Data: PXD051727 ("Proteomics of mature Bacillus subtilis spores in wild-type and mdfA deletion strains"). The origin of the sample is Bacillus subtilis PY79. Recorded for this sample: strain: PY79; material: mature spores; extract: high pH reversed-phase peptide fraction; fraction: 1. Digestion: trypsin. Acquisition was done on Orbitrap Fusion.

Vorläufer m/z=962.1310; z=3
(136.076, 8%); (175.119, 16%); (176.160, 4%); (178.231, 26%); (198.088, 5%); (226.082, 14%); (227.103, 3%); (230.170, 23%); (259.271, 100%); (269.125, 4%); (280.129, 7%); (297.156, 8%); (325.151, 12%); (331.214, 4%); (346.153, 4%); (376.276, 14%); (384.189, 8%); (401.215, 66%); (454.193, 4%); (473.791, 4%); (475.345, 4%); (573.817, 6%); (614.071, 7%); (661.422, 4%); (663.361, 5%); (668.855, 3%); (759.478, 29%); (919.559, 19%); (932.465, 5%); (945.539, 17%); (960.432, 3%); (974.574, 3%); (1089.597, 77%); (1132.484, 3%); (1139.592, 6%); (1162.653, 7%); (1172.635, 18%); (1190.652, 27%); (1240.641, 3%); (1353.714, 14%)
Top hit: (tmt)-K(tmt)GDSQDTYLQSAGDESDLDPER
Assignment confidence: probable, 90%
Runners-up: none
Mods: a TMT 6/10/11-plex tag on the N-terminus and a TMT 6/10/11-plex tag on K1; Monoisotopic mass: 2883.3776 Da; Explained intensity: 52%; From protein: Uncharacterized protein YlaL (ylaL, O07636); Protein positions: 33-54; Organism: Bacillus subtilis; Measured neutral mass: 2883.371 Da; Residues the ladder does not order: K1-D3, S4-Q5, L9-A12, G13-D14, E15-D19, P20-E21
Peak labels:
mz,ion
136.076,imm. Y
175.119,y1
227.103,PE internal
230.170,tag ion
384.189,y3-17
401.215,y3
668.855,b8-17^2
759.478,b3
960.432,y8
974.574,b5
1089.597,b6
1132.484,y10
1162.653,a7
1172.635,b7-18
1190.652,b7
1353.714,b8